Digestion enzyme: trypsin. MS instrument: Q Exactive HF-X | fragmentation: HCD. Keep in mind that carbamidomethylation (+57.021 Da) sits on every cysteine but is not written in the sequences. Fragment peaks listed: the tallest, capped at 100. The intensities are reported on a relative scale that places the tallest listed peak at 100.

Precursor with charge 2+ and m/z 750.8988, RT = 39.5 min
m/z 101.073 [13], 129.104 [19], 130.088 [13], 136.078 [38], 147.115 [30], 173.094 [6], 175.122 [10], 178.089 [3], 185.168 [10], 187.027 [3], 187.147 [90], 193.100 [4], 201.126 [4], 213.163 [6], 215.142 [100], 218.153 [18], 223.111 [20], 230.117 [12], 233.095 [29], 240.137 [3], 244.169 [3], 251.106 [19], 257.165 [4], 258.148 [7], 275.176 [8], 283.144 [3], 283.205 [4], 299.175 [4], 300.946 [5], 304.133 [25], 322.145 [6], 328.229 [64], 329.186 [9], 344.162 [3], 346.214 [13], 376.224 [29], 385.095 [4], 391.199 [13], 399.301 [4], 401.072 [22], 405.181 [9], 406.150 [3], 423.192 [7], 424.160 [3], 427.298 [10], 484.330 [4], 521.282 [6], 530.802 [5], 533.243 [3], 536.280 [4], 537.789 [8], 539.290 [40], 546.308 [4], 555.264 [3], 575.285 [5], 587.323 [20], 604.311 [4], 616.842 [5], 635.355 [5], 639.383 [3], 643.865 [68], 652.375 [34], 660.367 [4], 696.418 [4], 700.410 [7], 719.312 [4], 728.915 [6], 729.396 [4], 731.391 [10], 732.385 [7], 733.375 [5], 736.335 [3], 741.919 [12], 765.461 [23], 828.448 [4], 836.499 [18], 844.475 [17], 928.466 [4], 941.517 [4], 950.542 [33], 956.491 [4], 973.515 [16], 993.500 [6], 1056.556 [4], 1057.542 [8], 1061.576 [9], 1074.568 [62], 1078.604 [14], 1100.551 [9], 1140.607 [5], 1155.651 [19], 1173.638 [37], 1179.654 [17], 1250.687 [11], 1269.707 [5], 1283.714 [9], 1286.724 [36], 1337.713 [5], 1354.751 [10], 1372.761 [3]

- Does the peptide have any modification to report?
  No modifications to list.

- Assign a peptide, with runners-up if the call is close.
  #1 YSATQNAIIYTQK (prob. 0.99)

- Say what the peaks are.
  101.07	imm(Q)
129.10	y1-18
130.09	y1-17
136.08	imm(Y)
147.12	y1
223.11	a2
233.10	b2-18
251.11	b2
257.17	y2-18
258.15	y2-17
275.18	y2
299.18	internal-NAI
304.13	b3-18
322.15	b3
344.16	internal-TQN
376.22	y3
405.18	b4-18
423.19	b4
521.28	y4-18
530.80	y9-18^2
533.24	b5-18
539.29	y4
616.84	y11-18^2
635.36	y5-17
652.38	y5
719.31	b7-17
736.34	b7
765.46	y6
836.50	y7
950.54	y8
1061.58	y9-17
1078.60	y9
1179.65	y10
1250.69	y11
1337.71	y12
Probably mixed in: TILVTEIRNDQAK [z=2] - b2 215.14, y2 218.15, b3 328.23, y3 346.21, b4 427.30, y5 575.29, y6 731.39, y7 844.48, y8 973.52, y9 1074.57, b10 1155.65, y10 1173.64, b11 1283.71, y11 1286.72, b12 1354.75